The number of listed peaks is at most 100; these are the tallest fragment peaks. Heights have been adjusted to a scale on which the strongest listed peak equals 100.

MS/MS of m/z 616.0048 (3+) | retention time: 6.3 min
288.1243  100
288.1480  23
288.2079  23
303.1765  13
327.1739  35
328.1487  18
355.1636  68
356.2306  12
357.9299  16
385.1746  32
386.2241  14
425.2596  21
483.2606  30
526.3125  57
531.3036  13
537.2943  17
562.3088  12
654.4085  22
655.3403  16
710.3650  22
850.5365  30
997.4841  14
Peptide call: SEAPAGEKPEPVKTHLR
Confidence: 90%
Modified residues: none | Theoretical neutral mass: 1844.9745 Da | Bond coverage: 7 of 16 | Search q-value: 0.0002 | Protein match: Predicted protein (F2DUY9) | Protein positions: 73-89 | Species: Hordeum vulgare | Neutral mass: 1844.993 Da | Order not shown by the fragments: S1-A3, A5-E10, P11-V12, L16-R17
Peak annotations: 288.1243 b3+ | 288.2079 y2+ | 355.1636 internal-PAGE | 385.1746 b4+ | 425.2596 y3+ | 483.2606 internal-PAGEK | 526.3125 y4+ | 654.4085 y5+ | 850.5365 y7+

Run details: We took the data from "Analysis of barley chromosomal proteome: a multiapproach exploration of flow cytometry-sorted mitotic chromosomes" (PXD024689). Taxonomy: Hordeum vulgare. The study characterises the proteome of barley mitotic metaphase chromosomes purified by flow cytometric sorting, testing several nuclease-assisted protein extraction and peptide fractionation protocols. Enrichment of chromosomal proteins was assessed against the original root-tip homogenate and the chromosome-depleted fraction. Sample details: strain: Morex. Enzyme used for proteolysis: trypsin. Note that the instrument was maXis.